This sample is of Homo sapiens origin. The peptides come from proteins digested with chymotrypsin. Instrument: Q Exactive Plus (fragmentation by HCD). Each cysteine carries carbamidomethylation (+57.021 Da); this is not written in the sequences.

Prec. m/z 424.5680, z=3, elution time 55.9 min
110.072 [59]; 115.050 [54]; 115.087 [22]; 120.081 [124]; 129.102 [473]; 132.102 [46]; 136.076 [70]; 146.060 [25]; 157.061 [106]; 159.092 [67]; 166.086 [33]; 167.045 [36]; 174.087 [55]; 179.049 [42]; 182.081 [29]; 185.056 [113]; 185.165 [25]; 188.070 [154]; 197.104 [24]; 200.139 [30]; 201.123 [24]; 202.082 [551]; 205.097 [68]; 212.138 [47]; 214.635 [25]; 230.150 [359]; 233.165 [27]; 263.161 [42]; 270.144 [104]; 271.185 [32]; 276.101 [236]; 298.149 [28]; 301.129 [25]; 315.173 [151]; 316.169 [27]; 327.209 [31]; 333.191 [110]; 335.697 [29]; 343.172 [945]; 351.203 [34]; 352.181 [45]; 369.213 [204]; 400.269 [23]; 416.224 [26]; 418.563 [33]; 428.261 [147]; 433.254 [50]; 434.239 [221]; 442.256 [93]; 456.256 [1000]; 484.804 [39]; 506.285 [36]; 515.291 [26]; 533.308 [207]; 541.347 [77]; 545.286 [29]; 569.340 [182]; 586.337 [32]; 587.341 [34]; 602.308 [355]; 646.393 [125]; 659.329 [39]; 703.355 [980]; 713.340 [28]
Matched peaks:
y1 +C 179.049
y2 +P 276.101
y4 +RL 545.286
y5 +G 602.308
y6 +T 703.355
y6(2+) 352.181
b3 +RAD 343.172
b4 +I 456.256
b5 +I 569.340
b6(2+) +T 335.697
b8(2+) +GR 442.256
b8-H2O(2+) 433.254
a4 428.261
a5 541.347
prec-H2O(3+) 418.563
Candidate peptides:
- RADIITGRLPC (prob. 99%)
Molecular formula: C53H94N18O16S | Backbone bonds with an ion: 8 of 10 | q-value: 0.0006 | Taxon: Homo sapiens | Precursor neutral mass: 1270.682 Da | Cleavage: one end was not made by the enzyme | Residues the ladder does not order: R1-D3